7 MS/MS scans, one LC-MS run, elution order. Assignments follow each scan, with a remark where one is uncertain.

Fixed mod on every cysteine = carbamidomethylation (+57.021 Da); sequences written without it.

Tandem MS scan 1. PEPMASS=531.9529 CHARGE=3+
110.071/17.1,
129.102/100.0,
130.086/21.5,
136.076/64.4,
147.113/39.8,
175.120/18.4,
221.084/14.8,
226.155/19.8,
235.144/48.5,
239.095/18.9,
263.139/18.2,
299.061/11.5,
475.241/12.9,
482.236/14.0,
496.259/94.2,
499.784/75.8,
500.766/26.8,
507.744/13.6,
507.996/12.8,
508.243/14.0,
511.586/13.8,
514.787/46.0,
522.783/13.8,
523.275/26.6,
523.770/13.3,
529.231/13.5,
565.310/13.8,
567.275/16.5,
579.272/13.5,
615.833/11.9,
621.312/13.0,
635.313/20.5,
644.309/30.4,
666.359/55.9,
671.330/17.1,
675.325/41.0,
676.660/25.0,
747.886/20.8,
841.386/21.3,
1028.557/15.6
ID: VYTTTPKKPNSAMR
Assignment confidence: 0.99
What each peak is:
110.071/17.1 "unknown",
129.102/100.0 "unknown",
130.086/21.5 "unknown",
136.076/64.4 "Y immonium",
147.113/39.8 "unknown",
175.120/18.4 "y1",
221.084/14.8 "unknown",
226.155/19.8 "unknown",
235.144/48.5 "a2",
239.095/18.9 "unknown",
263.139/18.2 "b2",
299.061/11.5 "unknown",
475.241/12.9 "unknown",
482.236/14.0 "unknown",
496.259/94.2 "unknown",
499.784/75.8 "b9-H2O++",
500.766/26.8 "unknown",
507.744/13.6 "unknown",
507.996/12.8 "unknown",
508.243/14.0 "unknown",
511.586/13.8 "unknown",
514.787/46.0 "y9++",
522.783/13.8 "unknown",
523.275/26.6 "unknown",
523.770/13.3 "unknown",
529.231/13.5 "unknown",
565.310/13.8 "y10++",
567.275/16.5 "unknown",
579.272/13.5 "unknown",
615.833/11.9 "y11++",
621.312/13.0 "unknown",
635.313/20.5 "unknown",
644.309/30.4 "unknown",
666.359/55.9 "y12++",
671.330/17.1 "unknown",
675.325/41.0 "y6",
676.660/25.0 "unknown",
747.886/20.8 "y13++",
841.386/21.3 "unknown",
1028.557/15.6 "y9"

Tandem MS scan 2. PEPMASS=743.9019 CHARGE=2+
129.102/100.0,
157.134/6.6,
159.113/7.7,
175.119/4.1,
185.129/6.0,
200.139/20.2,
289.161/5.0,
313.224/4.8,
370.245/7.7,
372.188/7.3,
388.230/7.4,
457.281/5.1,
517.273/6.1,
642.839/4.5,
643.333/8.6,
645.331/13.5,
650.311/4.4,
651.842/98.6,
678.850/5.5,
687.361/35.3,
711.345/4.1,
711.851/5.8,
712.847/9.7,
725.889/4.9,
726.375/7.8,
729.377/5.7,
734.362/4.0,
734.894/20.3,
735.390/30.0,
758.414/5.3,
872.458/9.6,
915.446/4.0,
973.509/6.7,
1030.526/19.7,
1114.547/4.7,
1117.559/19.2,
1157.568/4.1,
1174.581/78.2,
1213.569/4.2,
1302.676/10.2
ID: IAKGSGTNIQEVNR
Assignment confidence: 0.99
What each peak is:
129.102/100.0 "unknown",
157.134/6.6 "a2",
159.113/7.7 "unknown",
175.119/4.1 "y1",
185.129/6.0 "b2",
200.139/20.2 "int AK",
289.161/5.0 "y2",
313.224/4.8 "b3",
370.245/7.7 "b4",
372.188/7.3 "unknown",
388.230/7.4 "y3",
457.281/5.1 "b5",
517.273/6.1 "y4",
642.839/4.5 "y12-H2O++",
643.333/8.6 "y12-NH3++",
645.331/13.5 "y5",
650.311/4.4 "unknown",
651.842/98.6 "y12++",
678.850/5.5 "y13-NH3++",
687.361/35.3 "y13++",
711.345/4.1 "unknown",
711.851/5.8 "unknown",
712.847/9.7 "unknown",
725.889/4.9 "unknown",
726.375/7.8 "unknown",
729.377/5.7 "unknown",
734.362/4.0 "unknown",
734.894/20.3 "p-H2O++",
735.390/30.0 "p-NH3++",
758.414/5.3 "y6",
872.458/9.6 "y7",
915.446/4.0 "unknown",
973.509/6.7 "y8",
1030.526/19.7 "y9",
1114.547/4.7 "unknown",
1117.559/19.2 "y10",
1157.568/4.1 "unknown",
1174.581/78.2 "y11",
1213.569/4.2 "unknown",
1302.676/10.2 "y12"

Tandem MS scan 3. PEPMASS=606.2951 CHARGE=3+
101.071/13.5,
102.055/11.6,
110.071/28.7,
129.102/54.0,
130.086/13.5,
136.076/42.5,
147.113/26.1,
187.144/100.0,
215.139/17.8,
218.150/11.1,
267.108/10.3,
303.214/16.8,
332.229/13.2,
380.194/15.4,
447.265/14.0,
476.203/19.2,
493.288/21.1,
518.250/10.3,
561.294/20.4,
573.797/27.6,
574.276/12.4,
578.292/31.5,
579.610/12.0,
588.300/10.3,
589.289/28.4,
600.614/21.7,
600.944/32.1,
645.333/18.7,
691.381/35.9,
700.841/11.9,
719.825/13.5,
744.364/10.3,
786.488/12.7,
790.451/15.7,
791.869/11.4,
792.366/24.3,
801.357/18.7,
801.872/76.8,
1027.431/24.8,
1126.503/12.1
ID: TIDSHQDTEVLMDGKK
Assignment confidence: 0.99
What each peak is:
101.071/13.5 "Q immonium",
102.055/11.6 "E immonium",
110.071/28.7 "H immonium",
129.102/54.0 "y1-H2O",
130.086/13.5 "y1-NH3",
136.076/42.5 "unknown",
147.113/26.1 "y1",
187.144/100.0 "a2",
215.139/17.8 "b2",
218.150/11.1 "unknown",
267.108/10.3 "unknown",
303.214/16.8 "unknown",
332.229/13.2 "y3",
380.194/15.4 "unknown",
447.265/14.0 "unknown",
476.203/19.2 "unknown",
493.288/21.1 "unknown",
518.250/10.3 "unknown",
561.294/20.4 "unknown",
573.797/27.6 "unknown",
574.276/12.4 "unknown",
578.292/31.5 "y5",
579.610/12.0 "unknown",
588.300/10.3 "unknown",
589.289/28.4 "unknown",
600.614/21.7 "p-NH3+++",
600.944/32.1 "p-NH3+++ M+1",
645.333/18.7 "unknown",
691.381/35.9 "y6",
700.841/11.9 "y12++",
719.825/13.5 "unknown",
744.364/10.3 "y13++",
786.488/12.7 "unknown",
790.451/15.7 "y7",
791.869/11.4 "unknown",
792.366/24.3 "unknown",
801.357/18.7 "unknown",
801.872/76.8 "y14++",
1027.431/24.8 "b9",
1126.503/12.1 "b10"

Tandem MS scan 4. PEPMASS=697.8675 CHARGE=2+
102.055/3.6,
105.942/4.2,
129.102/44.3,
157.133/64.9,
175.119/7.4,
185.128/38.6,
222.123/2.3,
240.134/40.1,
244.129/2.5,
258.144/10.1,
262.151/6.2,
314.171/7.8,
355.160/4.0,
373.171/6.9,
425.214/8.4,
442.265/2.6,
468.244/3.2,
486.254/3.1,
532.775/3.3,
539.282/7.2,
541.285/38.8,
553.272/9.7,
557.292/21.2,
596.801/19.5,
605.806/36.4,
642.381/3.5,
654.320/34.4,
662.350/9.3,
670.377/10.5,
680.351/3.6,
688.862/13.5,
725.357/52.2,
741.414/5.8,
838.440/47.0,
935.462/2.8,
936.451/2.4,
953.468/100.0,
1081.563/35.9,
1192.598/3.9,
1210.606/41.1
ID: AIEKDLATQYSR
Assignment confidence: 0.50
Other possibilities: AIEKDIATQYSR (0.50)
The I/L forms fit the peaks equally well.
What each peak is (first sequence):
102.055/3.6 "E immonium",
105.942/4.2 "unknown",
129.102/44.3 "unknown",
157.133/64.9 "a2",
175.119/7.4 "y1",
185.128/38.6 "b2",
222.123/2.3 "unknown",
240.134/40.1 "int EK-H2O",
244.129/2.5 "int KD",
258.144/10.1 "int EK",
262.151/6.2 "y2",
314.171/7.8 "b3",
355.160/4.0 "int EKD-H2O",
373.171/6.9 "int EKD",
425.214/8.4 "y3",
442.265/2.6 "b4",
468.244/3.2 "unknown",
486.254/3.1 "int IEKD",
532.775/3.3 "y9-NH3++",
539.282/7.2 "b5-H2O",
541.285/38.8 "y9++",
553.272/9.7 "y4",
557.292/21.2 "b5",
596.801/19.5 "y10-H2O++",
605.806/36.4 "y10++",
642.381/3.5 "a6",
654.320/34.4 "y5",
662.350/9.3 "y11++",
670.377/10.5 "b6",
680.351/3.6 "unknown",
688.862/13.5 "p-H2O++",
725.357/52.2 "y6",
741.414/5.8 "b7",
838.440/47.0 "y7",
935.462/2.8 "y8-H2O",
936.451/2.4 "unknown",
953.468/100.0 "y8",
1081.563/35.9 "y9",
1192.598/3.9 "y10-H2O",
1210.606/41.1 "y10"

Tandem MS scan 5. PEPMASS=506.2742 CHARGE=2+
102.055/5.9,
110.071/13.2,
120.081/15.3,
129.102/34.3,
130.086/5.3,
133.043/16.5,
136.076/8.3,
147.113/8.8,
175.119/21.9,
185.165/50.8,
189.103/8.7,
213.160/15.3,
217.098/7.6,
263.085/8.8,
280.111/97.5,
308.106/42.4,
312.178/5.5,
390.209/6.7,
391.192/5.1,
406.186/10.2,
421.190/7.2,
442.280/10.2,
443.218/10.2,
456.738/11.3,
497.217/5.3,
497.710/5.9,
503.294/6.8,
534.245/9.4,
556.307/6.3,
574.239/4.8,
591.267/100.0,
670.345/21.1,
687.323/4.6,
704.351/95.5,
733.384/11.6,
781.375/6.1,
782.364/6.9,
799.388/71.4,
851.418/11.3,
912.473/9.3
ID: VIENLMHR
Assignment confidence: 0.99
What each peak is:
102.055/5.9 "E immonium",
110.071/13.2 "H immonium",
120.081/15.3 "unknown",
129.102/34.3 "unknown",
130.086/5.3 "unknown",
133.043/16.5 "unknown",
136.076/8.3 "unknown",
147.113/8.8 "unknown",
175.119/21.9 "y1",
185.165/50.8 "a2",
189.103/8.7 "unknown",
213.160/15.3 "b2",
217.098/7.6 "unknown",
263.085/8.8 "unknown",
280.111/97.5 "unknown",
308.106/42.4 "unknown",
312.178/5.5 "y2",
390.209/6.7 "unknown",
391.192/5.1 "y6-H2O++",
406.186/10.2 "unknown",
421.190/7.2 "unknown",
442.280/10.2 "unknown",
443.218/10.2 "y3",
456.738/11.3 "y7++",
497.217/5.3 "unknown",
497.710/5.9 "unknown",
503.294/6.8 "unknown",
534.245/9.4 "unknown",
556.307/6.3 "y4",
574.239/4.8 "unknown",
591.267/100.0 "unknown",
670.345/21.1 "y5",
687.323/4.6 "unknown",
704.351/95.5 "unknown",
733.384/11.6 "unknown",
781.375/6.1 "y6-H2O",
782.364/6.9 "y6-NH3",
799.388/71.4 "y6",
851.418/11.3 "unknown",
912.473/9.3 "y7"
Looks chimeric with: CFIGQACR/2 at m/z 506.23, with 308.106 -> b2, 406.186 -> y3, 421.190 -> b3, 534.245 -> y4, 591.267 -> y5, 704.351 -> y6, 851.418 -> y7

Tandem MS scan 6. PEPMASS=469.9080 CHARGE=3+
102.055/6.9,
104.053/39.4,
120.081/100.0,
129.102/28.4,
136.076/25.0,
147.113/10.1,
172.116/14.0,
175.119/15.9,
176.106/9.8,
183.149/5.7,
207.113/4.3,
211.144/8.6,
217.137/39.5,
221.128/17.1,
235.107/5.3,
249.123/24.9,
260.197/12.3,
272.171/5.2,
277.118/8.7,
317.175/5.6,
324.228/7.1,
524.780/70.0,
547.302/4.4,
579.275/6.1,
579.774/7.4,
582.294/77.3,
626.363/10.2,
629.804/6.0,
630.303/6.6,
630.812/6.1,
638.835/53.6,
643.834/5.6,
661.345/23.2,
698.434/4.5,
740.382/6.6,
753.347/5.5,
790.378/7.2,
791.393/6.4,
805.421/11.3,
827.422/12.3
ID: MLDSRPIQYER
Assignment confidence: 0.99
What each peak is:
102.055/6.9 "E immonium",
104.053/39.4 "M immonium",
120.081/100.0 "unknown",
129.102/28.4 "unknown",
136.076/25.0 "Y immonium",
147.113/10.1 "unknown",
172.116/14.0 "unknown",
175.119/15.9 "y1",
176.106/9.8 "unknown",
183.149/5.7 "int PI-CO",
207.113/4.3 "unknown",
211.144/8.6 "int PI",
217.137/39.5 "a2",
221.128/17.1 "unknown",
235.107/5.3 "unknown",
249.123/24.9 "unknown",
260.197/12.3 "unknown",
272.171/5.2 "unknown",
277.118/8.7 "unknown",
317.175/5.6 "unknown",
324.228/7.1 "unknown",
524.780/70.0 "y8++",
547.302/4.4 "unknown",
579.275/6.1 "unknown",
579.774/7.4 "unknown",
582.294/77.3 "y9++",
626.363/10.2 "unknown",
629.804/6.0 "unknown",
630.303/6.6 "unknown",
630.812/6.1 "unknown",
638.835/53.6 "y10++",
643.834/5.6 "unknown",
661.345/23.2 "unknown",
698.434/4.5 "unknown",
740.382/6.6 "unknown",
753.347/5.5 "unknown",
790.378/7.2 "unknown",
791.393/6.4 "unknown",
805.421/11.3 "y6",
827.422/12.3 "unknown"

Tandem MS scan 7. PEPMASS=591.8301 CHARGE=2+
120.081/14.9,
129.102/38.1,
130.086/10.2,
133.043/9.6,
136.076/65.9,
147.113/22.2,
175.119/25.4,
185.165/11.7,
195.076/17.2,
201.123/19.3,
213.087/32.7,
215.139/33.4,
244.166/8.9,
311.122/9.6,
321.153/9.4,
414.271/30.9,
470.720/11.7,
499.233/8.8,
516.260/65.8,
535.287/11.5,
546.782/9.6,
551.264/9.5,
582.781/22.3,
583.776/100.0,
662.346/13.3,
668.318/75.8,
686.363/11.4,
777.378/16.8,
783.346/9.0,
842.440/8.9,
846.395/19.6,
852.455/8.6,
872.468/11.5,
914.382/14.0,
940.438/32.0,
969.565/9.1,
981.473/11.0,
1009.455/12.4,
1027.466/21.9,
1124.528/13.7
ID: LGGIKEYFQK
Assignment confidence: 0.90
What each peak is:
120.081/14.9 "F immonium",
129.102/38.1 "y1-H2O",
130.086/10.2 "y1-NH3",
133.043/9.6 "unknown",
136.076/65.9 "Y immonium",
147.113/22.2 "y1",
175.119/25.4 "unknown",
185.165/11.7 "unknown",
195.076/17.2 "unknown",
201.123/19.3 "unknown",
213.087/32.7 "unknown",
215.139/33.4 "unknown",
244.166/8.9 "unknown",
311.122/9.6 "unknown",
321.153/9.4 "unknown",
414.271/30.9 "unknown",
470.720/11.7 "unknown",
499.233/8.8 "unknown",
516.260/65.8 "unknown",
535.287/11.5 "y9++",
546.782/9.6 "unknown",
551.264/9.5 "unknown",
582.781/22.3 "unknown",
583.776/100.0 "unknown",
662.346/13.3 "unknown",
668.318/75.8 "unknown",
686.363/11.4 "unknown",
777.378/16.8 "unknown",
783.346/9.0 "unknown",
842.440/8.9 "y6",
846.395/19.6 "unknown",
852.455/8.6 "unknown",
872.468/11.5 "unknown",
914.382/14.0 "unknown",
940.438/32.0 "unknown",
969.565/9.1 "unknown",
981.473/11.0 "unknown",
1009.455/12.4 "unknown",
1027.466/21.9 "unknown",
1124.528/13.7 "unknown"
Looks chimeric with: RLMDIGCYR/2 at m/z 592.29, with 175.119 -> y1, 516.260 -> b4, 668.318 -> y5, 686.363 -> b6, 783.346 -> y6, 846.395 -> b7, 914.382 -> y7, 1009.455 -> b8, 1027.466 -> y8

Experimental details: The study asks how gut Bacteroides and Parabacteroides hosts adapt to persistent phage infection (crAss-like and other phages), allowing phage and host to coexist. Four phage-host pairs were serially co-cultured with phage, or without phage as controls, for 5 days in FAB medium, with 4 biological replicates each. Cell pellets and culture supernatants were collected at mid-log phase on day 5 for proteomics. Digestion: trypsin. Run on Orbitrap Exploris 480, fragmented with HCD.